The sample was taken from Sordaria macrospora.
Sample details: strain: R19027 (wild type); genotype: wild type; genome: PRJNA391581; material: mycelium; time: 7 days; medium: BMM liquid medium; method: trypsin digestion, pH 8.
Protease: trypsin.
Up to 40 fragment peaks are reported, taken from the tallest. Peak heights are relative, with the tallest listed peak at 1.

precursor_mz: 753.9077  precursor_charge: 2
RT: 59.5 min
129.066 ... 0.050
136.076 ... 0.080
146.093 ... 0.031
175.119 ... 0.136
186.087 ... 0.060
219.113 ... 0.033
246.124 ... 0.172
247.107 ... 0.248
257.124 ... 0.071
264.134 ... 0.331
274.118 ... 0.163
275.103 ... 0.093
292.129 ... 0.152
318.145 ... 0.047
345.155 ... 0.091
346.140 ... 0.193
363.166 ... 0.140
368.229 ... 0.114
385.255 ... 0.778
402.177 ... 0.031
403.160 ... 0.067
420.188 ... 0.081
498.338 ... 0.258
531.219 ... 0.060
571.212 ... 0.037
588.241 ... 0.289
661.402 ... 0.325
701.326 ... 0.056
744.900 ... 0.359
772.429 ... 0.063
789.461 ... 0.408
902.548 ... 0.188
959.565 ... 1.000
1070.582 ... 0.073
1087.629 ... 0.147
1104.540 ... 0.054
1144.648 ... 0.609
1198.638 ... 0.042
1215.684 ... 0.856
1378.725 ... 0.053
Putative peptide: QYAGQGLQYLPLR (prob. 0.99)
Molecular formula: C69H107N19O19
Calculated monoisotopic mass: 1505.7991 Da
Error: +1.2 ppm
Species: Sordaria macrospora
Precursor neutral mass: 1505.801 Da
Residues whose order the peaks leave open: Q1-Y2, P11-L12
Ions assigned: internal AG = 129.07; imm Y = 136.08; y1 = 175.12; internal GQ = 186.09; internal AGQ = 257.12; a2 = 264.13; b2-18 = 274.12; b2-17 = 275.10; b2 = 292.13; b3-18 = 345.16; b3-17 = 346.14; b3 = 363.17; y3-17 = 368.23; y3 = 385.26; b4-18 = 402.18; b4-17 = 403.16; b4 = 420.19; y4 = 498.34; b5-17 = 531.22; b6-17 = 588.24; y5 = 661.40; b7-17 = 701.33; p-18^2 = 744.90; y6-17 = 772.43; y6 = 789.46; y7 = 902.55; y8 = 959.57; y9 = 1087.63; b10-18 = 1104.54; y10 = 1144.65; y11 = 1215.68